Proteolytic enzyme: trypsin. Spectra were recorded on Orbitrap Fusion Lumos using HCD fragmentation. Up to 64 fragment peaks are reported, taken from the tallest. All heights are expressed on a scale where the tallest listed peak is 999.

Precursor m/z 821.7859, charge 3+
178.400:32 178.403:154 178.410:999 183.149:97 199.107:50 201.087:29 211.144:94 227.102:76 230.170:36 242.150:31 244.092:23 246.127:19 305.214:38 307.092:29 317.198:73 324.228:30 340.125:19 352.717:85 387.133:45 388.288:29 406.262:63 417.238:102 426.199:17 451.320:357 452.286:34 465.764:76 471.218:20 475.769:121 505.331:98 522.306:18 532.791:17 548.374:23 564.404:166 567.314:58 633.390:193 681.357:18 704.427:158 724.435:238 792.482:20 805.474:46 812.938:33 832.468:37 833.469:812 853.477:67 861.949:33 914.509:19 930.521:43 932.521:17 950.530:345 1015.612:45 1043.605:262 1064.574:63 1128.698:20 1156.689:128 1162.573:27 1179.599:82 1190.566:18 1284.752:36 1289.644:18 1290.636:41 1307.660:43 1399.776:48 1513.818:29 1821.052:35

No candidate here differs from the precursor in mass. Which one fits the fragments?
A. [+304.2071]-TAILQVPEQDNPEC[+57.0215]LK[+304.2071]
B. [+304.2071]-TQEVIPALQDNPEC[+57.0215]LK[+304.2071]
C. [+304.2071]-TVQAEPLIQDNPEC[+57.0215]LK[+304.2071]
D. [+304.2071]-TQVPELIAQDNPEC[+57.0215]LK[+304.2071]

(C)

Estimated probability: 0.99
Interpreted peaks: 451.320 = y1, 564.404 = y2, 724.435 = y3, 853.477 = y4, 950.530 = y5, 475.769 = y5++, 1064.574 = y6, 532.791 = y6++, 1179.599 = y7, 1307.660 = y8, 406.262 = b1, 505.331 = b2, 633.390 = b3, 704.427 = b4, 833.469 = b5, 930.521 = b6, 1043.605 = b7, 1156.689 = b8, 1284.752 = b9, 1399.776 = b10, 1513.818 = b11, 932.521 = y5-H2O, 1162.573 = y7-NH3, 1289.644 = y8-H2O, 1290.636 = y8-NH3, 805.474 = a5, 1015.612 = a7, 1128.698 = a8, 183.149 = internal PL-CO, 199.107 = internal EP-CO, 201.087 = internal AE, 211.144 = internal PL, 227.102 = internal EP, 242.150 = internal IQ, 244.092 = internal QD, 324.228 = internal PLI, 387.133 = internal PEC[+57.0215], 426.199 = internal QAEP, 452.286 = internal PLIQ, 471.218 = internal IQDN, 567.314 = internal PLIQD, 681.357 = internal PLIQDN, 305.214 = cleaved tag